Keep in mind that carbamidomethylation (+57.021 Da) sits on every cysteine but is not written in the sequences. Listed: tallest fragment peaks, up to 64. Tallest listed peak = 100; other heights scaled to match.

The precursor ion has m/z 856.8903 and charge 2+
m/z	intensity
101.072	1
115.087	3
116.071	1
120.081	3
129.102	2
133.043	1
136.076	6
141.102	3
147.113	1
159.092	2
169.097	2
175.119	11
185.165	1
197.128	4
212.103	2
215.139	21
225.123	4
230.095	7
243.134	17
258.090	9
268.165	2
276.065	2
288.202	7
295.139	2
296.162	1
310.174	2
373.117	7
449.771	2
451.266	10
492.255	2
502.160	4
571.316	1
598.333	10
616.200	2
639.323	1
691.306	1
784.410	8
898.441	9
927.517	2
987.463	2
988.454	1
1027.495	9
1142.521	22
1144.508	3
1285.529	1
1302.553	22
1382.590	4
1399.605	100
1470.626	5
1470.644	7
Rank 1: ELAPCDENWFYIR, very strong, 99%
Calculated mass: 1711.7664 Da; Precursor error: -0.2 ppm; Share of listed intensity explained: 87%; Bonds covered: 10 of 12; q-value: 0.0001; Organism: Danio rerio; Measured neutral mass: 1711.766 Da; Order taken from the database: E1-L2, E7-N8
Fragment ions:
mz,ion
1399.605,y10
1142.521,y8
1302.553,y9
215.139,a2
243.134,b2
175.119,y1
598.333,y4
451.266,y3
1027.495,y7
258.090,internal-PC
784.410,y5
288.202,y2
230.095,internal-PC-CO
373.117,internal-PCD
1470.644,y11
136.076,immonium Y
225.123,b2-H2O
1382.590,y10-NH3
502.160,internal-PCDE
141.102,internal-AP-CO
120.081,immonium F
616.200,internal-PCDEN
159.092,immonium W
276.065,internal-CD
169.097,internal-AP
133.043,immonium C(cam)
296.162,b3-H2O
1285.529,y9-NH3
691.306,y10-H2O++

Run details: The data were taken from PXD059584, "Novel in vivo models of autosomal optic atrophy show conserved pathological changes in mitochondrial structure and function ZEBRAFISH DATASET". Derived from Danio rerio. Recorded for this sample: material: larval heads. The digesting enzyme was trypsin. Instrument: Q Exactive. Multiply charged fragments may be listed at their singly charged m/z, since the data were charge-deconvoluted.